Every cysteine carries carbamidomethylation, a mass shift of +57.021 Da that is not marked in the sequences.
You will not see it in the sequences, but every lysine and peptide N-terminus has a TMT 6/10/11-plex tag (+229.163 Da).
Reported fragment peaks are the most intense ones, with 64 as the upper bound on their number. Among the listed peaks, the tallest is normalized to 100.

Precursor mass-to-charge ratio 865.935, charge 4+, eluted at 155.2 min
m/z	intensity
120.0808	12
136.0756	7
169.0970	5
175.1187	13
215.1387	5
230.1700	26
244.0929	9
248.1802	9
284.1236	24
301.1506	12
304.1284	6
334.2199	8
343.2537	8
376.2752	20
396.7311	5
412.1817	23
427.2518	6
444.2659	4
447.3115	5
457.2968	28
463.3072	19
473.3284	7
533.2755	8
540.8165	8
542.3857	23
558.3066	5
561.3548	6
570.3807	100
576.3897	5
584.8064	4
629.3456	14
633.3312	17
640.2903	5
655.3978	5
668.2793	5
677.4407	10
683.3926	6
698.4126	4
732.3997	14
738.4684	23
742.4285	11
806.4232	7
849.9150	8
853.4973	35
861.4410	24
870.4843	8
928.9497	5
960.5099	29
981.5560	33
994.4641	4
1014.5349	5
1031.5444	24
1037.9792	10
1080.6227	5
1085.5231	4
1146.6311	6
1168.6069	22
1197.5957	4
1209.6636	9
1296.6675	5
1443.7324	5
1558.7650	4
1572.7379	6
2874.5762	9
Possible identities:
#1 LNIPADQVELSMGM(ox)SADFQHAVEVGSTNVR (possible)
#2 LNIPADQVELSM(ox)GMSADFQHAVEVGSTNVR (possible)
Source protein: Pyridoxal phosphate homeostasis protein (PLPBP, O94903) | Protein positions: 212-241
Fragment annotation, taking the likeliest candidate:
imm F 120.08
internal-PA 169.10
y1 175.12
tag ion 230.17
internal-DQ 244.09
internal-PAD 284.12
b1 343.25
internal-PADQ 412.18
b2 457.30
a3 542.39
b3 570.38
y11^2+ 584.81
y6 633.33
internal-PADQVE 640.29
y7 732.40
b5 738.47
y16-18^2+ 849.92
b6 853.50
y8 861.44
y9 960.51
b7 981.56
y10 1031.54
b8 1080.62
y11 1168.61
b9 1209.66
y12 1296.67
y13 1443.73
y14 1558.77

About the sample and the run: The sample comes from Homo sapiens. Sample details: material: lung tissue; clinical group: never-smoker lung adenocarcinoma without EGFR or ALK alteration; extract: tryptic peptides, high-pH reversed-phase fraction, global proteome; fraction: 15. The peptides result from digestion with trypsin. Recorded with HCD fragmentation (instrument: Q Exactive).